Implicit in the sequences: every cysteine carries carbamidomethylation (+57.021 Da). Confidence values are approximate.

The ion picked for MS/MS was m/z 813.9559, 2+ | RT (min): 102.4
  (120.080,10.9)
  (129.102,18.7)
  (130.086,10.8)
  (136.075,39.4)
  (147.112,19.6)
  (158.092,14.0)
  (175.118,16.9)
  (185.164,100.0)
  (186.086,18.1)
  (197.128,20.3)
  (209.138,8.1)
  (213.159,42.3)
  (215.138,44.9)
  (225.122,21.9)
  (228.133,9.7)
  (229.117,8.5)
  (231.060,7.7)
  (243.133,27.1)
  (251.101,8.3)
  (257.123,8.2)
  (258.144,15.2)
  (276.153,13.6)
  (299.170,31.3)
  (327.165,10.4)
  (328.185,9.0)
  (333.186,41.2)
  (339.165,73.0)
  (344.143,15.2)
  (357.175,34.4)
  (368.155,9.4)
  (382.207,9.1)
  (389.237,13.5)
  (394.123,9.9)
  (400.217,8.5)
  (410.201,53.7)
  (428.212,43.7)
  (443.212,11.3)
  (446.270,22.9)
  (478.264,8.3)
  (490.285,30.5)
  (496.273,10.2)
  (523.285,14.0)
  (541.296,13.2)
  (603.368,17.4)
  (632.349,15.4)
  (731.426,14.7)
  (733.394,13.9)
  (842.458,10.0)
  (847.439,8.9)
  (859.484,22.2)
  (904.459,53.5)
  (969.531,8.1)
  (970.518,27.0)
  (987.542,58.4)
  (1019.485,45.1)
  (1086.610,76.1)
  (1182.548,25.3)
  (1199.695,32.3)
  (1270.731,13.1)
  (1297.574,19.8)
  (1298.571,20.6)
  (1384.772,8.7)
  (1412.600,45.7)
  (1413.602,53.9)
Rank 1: ELNALVQQQLTLEK
Posterior probability: 99%
Chemical formula: C71H123N19O24; Monoisotopic mass: 1625.8988 Da; Bonds covered: 12 of 13; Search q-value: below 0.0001; From protein: Periplakin (PPL, A0A671V0I1); Residues: 1480-1493; Protein's organism: Sparus aurata; Neutral mass: 1625.897 Da; Order not fixed by the main ion series: E1-L2
Fragment assignments: y1-H2O at 129.102, y1-NH3 at 130.086, y1 at 147.112, int(NA-CO) at 158.092, int(LV-CO) at 185.164, int(NA) at 186.086, int(LV) at 213.159, a2 at 215.138, b2-H2O at 225.122, int(LN) at 228.133, b2 at 243.133, int(QQ) at 257.123, y2-H2O at 258.144, y2 at 276.153, int(LNA) at 299.170, b3-H2O at 339.165, b3 at 357.175, y3 at 389.237, a4 at 400.217, b4-H2O at 410.201, b4 at 428.212, y4 at 490.285, b5-H2O at 523.285, b5 at 541.296, y5 at 603.368, y6 at 731.426, y7-NH3 at 842.458, y7 at 859.484, y8-H2O at 969.531, y8-NH3 at 970.518, y8 at 987.542, y9 at 1086.610, y10 at 1199.695, y11 at 1270.731, y12 at 1384.772

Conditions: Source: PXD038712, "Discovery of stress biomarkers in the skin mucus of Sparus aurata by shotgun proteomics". Species: Sparus aurata. Experimental condition: material: skin mucus; treatment: hypoxia. Protein digestion was performed with trypsin. Spectra were acquired on Q Exactive.